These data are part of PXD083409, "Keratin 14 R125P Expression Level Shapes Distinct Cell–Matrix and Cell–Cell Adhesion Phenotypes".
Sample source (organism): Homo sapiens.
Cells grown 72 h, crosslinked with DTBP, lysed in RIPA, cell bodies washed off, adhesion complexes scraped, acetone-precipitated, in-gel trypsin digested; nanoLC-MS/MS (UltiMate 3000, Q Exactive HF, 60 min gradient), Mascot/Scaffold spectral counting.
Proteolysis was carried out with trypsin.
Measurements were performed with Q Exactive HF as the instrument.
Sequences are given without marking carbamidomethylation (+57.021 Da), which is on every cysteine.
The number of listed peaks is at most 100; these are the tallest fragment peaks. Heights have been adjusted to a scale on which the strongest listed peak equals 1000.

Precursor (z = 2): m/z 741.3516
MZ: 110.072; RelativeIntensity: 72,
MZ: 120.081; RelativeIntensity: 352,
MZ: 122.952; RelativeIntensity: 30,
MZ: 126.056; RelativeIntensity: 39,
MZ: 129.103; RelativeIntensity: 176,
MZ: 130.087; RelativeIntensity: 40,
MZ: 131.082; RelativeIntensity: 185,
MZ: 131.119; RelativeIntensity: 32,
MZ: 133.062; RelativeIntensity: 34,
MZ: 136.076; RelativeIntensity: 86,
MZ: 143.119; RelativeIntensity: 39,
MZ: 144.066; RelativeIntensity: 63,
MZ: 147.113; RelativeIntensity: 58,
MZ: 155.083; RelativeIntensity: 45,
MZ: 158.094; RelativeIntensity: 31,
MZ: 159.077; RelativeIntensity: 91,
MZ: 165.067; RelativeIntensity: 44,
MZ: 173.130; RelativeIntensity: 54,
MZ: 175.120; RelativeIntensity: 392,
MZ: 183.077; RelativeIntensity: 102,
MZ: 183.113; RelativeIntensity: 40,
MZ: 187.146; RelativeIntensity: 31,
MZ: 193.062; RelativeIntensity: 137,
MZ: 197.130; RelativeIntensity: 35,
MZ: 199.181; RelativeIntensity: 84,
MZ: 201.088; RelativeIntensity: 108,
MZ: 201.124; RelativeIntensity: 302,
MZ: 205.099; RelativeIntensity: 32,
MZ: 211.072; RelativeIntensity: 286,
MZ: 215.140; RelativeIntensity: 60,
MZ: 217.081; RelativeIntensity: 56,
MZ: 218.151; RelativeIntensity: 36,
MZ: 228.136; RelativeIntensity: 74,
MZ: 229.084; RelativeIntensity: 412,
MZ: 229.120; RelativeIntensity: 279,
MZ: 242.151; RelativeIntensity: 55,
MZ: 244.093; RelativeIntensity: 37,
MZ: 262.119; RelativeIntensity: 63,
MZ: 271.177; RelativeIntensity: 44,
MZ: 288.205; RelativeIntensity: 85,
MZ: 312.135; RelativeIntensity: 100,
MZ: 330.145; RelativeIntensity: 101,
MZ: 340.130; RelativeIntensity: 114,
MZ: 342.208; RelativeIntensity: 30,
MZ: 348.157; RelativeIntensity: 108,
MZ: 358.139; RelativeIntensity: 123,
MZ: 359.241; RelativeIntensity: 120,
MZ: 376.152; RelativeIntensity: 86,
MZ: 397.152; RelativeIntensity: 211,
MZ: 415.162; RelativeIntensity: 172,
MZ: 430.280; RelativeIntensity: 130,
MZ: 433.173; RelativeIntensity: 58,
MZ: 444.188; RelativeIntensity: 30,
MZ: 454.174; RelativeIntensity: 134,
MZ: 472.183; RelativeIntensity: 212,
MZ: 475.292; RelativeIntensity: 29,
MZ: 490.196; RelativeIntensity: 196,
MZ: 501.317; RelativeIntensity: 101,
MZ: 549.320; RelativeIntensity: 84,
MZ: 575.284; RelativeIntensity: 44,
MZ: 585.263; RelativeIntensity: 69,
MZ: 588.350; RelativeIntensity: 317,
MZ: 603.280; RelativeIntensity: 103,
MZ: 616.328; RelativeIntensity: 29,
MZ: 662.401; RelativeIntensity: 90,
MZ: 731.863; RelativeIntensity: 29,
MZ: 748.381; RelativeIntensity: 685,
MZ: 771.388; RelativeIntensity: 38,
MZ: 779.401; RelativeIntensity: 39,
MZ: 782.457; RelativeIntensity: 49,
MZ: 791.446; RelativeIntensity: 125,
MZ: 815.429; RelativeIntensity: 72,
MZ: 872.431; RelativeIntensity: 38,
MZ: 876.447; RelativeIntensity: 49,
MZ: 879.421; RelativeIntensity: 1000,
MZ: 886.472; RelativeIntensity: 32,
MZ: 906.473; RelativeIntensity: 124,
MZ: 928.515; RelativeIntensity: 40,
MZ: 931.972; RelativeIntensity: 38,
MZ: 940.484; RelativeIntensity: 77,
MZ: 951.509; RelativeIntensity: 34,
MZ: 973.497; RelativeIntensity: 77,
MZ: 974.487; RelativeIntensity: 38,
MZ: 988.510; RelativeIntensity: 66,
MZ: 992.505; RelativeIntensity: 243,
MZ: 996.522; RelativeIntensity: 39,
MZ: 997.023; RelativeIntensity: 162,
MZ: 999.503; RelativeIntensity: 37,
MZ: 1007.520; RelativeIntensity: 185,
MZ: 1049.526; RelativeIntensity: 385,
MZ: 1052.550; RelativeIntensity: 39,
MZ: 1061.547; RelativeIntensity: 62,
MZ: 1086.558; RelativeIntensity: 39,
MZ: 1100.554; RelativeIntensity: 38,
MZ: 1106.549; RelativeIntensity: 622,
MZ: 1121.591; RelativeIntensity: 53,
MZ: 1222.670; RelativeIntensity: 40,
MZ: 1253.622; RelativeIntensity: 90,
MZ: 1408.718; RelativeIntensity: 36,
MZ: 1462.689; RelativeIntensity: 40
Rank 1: [+42.0106]-EGFGGLMCSAAAIR
Estimated probability: 0.50
Explained peaks: imm F = 120.081, SA-CO internal = 131.082, a1+ = 144.066, y1-NH3+ = 158.094, SA internal = 159.077, y1+ = 175.120, a2+ = 201.088, GF internal = 205.099, b2-H2O+ = 211.072, GGL internal = 228.136, b2+ = 229.084, GFG internal = 262.119, y2-NH3+ = 271.177, y2+ = 288.205, a3+ = 348.157, b3-H2O+ = 358.139, y3+ = 359.241, b3+ = 376.152, b4-H2O+ = 415.162, y4+ = 430.280, b4+ = 433.173, b5-H2O+ = 472.183, b5+ = 490.196, y5+ = 501.317, a6+ = 575.284, b6-H2O+ = 585.263, y6+ = 588.350, b6+ = 603.280, y7+ = 748.381, y8+ = 879.421, y9-H2O+ = 974.487, y9+ = 992.505, y10+ = 1049.526, y11+ = 1106.549, y12+ = 1253.622